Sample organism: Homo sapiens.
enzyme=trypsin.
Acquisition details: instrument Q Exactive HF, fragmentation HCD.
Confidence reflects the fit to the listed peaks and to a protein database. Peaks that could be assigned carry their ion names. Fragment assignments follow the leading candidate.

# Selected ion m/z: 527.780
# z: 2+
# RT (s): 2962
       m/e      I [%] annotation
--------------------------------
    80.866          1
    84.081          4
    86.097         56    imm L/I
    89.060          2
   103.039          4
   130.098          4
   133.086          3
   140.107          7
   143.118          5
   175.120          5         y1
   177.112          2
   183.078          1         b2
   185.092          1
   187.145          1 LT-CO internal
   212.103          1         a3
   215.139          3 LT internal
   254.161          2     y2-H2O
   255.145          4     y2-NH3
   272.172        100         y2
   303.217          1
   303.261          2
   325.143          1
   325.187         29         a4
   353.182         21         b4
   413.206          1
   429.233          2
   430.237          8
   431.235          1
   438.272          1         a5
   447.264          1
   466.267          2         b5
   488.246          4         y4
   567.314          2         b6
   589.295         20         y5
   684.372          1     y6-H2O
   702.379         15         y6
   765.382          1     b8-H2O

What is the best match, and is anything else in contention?
(pyro)-QAGLLTTDPR
Chance of being right: 99%

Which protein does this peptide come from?
Small ribosomal subunit protein uS9m (MRPS9, P82933), residues 366 to 375.

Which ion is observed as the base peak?
m/z 272.172 is due to y2, that is, the last 2 residues (PR), charge 1+.